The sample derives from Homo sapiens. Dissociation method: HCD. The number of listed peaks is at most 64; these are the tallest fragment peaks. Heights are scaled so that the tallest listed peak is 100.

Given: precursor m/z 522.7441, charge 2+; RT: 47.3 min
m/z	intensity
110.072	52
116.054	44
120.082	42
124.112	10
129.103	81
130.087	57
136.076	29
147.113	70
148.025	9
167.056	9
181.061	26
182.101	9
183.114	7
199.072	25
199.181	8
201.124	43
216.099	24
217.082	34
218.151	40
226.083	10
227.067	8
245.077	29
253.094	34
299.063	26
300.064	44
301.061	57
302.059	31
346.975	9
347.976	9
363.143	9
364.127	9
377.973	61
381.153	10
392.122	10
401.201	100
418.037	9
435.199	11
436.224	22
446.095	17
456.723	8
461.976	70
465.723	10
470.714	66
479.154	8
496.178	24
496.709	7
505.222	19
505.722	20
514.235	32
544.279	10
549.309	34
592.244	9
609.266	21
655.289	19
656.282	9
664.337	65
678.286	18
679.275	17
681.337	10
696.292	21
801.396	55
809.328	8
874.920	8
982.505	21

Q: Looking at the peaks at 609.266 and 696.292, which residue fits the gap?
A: Spacing 87.026 -> serine (S), residue mass 87.032.

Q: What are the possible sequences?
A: NEHDLSMAK - 0.99

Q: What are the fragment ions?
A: 110.07 (H immonium), 129.10 (y1-H2O), 130.09 (y1-NH3), 147.11 (y1), 201.12 (y2-NH3), 216.10 (a2), 218.15 (y2), 226.08 (b2-H2O), 227.07 (b2-NH3), 253.09 (internal-HD), 363.14 (b3-H2O), 364.13 (b3-NH3), 381.15 (b3), 401.20 (y7++), 436.22 (y4), 465.72 (y8++), 479.15 (b4-NH3), 496.18 (b4), 514.24 (prec-NH3++), 549.31 (y5), 592.24 (b5-NH3), 609.27 (b5), 664.34 (y6), 678.29 (b6-H2O), 679.28 (b6-NH3), 696.29 (b6), 801.40 (y7), 809.33 (b7-H2O)

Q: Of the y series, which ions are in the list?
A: y1, y2, y4, y5, y6, y7 and y8.